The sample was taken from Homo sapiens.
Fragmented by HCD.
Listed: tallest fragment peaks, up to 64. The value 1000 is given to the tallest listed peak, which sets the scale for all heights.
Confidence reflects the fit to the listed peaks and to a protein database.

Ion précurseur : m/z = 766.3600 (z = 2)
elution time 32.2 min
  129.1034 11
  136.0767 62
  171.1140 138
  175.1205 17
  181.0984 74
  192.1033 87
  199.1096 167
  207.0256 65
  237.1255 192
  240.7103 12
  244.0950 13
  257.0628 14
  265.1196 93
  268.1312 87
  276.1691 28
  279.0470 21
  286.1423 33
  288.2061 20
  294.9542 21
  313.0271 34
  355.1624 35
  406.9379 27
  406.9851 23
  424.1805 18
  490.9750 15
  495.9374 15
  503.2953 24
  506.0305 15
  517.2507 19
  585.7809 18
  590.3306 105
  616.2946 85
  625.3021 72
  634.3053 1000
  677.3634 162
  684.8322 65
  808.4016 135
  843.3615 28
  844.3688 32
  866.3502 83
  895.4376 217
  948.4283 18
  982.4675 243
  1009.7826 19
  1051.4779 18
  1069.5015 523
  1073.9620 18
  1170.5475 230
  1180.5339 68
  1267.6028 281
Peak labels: {"175.1205": "y1", "276.1691": "y2", "503.2953": "y4", "590.3306": "y5", "677.3634": "y6", "808.4016": "y7", "895.4376": "y8", "982.4675": "y9", "1069.5015": "y10", "1170.5475": "y11", "585.7809": "y11 2+", "1267.6028": "y12", "634.3053": "y12 2+", "684.8322": "y13 2+", "265.1196": "b2", "625.3021": "y12-H2O 2+", "237.1255": "a2", "171.1140": "TP-CO internal", "181.0984": "TP-H2O internal", "199.1096": "TP internal", "268.1312": "PTS-H2O internal", "286.1423": "PTS internal", "136.0767": "imm Y"}
Assignment: YTPTSSSMSSNLTR (prob. 0.99)
Modified residues: none
Chemical formula: C62H102N18O25S
Bond coverage: 12 of 13
From protein: Protein phosphatase Slingshot homolog 1 (SSH1, Q8WYL5)
Neutral mass: 1530.705 Da
Stretches of unproven order: N11-L12